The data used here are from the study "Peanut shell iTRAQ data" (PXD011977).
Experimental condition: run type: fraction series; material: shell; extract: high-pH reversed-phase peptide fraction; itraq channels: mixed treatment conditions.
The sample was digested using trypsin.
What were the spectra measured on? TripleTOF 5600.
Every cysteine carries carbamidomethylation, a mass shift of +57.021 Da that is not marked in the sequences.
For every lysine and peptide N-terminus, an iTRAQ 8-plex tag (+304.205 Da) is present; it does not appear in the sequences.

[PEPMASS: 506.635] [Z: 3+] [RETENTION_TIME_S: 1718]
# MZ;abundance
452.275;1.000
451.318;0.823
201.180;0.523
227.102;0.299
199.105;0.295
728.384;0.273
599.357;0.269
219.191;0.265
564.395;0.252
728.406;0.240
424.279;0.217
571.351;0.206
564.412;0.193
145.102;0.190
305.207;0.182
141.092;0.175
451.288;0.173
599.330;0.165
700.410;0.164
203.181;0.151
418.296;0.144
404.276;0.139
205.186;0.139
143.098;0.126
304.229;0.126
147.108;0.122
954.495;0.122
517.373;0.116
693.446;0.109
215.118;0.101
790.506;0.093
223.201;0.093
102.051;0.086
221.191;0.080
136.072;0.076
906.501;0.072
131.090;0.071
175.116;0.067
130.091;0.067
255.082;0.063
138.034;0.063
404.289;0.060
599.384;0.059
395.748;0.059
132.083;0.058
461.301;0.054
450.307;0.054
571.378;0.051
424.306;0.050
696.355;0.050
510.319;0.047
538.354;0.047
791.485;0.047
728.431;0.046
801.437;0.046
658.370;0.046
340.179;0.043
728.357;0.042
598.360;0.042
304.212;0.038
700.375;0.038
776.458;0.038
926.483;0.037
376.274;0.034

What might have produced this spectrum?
{"FFEPEIK": "almost certain"}

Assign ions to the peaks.
452.275,b1
451.318,y1
728.384,b3
599.357,b2
564.395,y2
424.279,a1
571.351,a2
700.410,a3
954.495,b5
693.446,y3
790.506,y4
395.748,y4++

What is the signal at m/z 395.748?
Ion: y4++. m/z: 395.748. Corresponds to the last 4 residues (PEIK), charge 2+.

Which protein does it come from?
NADH:ubiquinone oxidoreductase intermediate-associated protein 30 domain-containing protein (Ahy_B10g106561, A0A444XBU1), residues 213 to 219.